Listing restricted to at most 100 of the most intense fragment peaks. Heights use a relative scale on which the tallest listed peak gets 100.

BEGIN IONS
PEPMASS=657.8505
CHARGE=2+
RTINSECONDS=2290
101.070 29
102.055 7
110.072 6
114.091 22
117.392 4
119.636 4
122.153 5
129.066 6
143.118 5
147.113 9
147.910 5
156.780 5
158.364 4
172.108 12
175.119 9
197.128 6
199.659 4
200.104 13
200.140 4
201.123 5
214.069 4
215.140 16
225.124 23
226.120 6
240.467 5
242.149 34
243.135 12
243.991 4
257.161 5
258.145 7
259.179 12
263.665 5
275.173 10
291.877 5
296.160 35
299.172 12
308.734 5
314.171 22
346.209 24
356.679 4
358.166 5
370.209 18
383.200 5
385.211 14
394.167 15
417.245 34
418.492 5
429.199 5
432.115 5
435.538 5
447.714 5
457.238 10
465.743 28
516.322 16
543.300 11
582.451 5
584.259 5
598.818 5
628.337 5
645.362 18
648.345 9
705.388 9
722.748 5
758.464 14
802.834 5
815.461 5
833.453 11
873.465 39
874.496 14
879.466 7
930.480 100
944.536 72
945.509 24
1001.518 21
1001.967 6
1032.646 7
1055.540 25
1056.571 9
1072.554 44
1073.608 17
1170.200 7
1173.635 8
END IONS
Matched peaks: 1072.554 y10, 873.465 y8, 242.149 b3, 417.245 y4, 101.070 a2, 1055.540 y10-NH3, 346.209 y3, 314.171 y6-H2O^2, 370.209 b4, 645.362 y6, 516.322 y5, 299.172 GLQ internal, 275.173 y2, 147.113 y1, 648.345 precursor-H2O^2, 879.466 b9-H2O, 102.055 imm E, 258.145 y2-NH3, 129.066 b2, 429.199 ADLE internal, 628.337 y6-NH3, 257.161 y2-H2O
Sequences that fit: {"AGLQADLEVAAQK with an M+1 precursor": 0.85}
Modified residues: none
Chemical formula: C56H96N16O20
Calculated monoisotopic mass: 1312.6987 Da
Protein match: Envoplakin (EVPL, Q92817)
Position in protein: 987-999
Taxon: Homo sapiens
Precursor neutral mass: 1313.686 Da (M+1 peak)
Stretches of unproven order: A1-G2, D6-L7

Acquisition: Organism(s): Homo sapiens. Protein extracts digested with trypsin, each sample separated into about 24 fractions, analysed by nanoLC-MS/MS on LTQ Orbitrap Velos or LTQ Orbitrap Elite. Digestion of the proteins employed trypsin. Frag. method: HCD.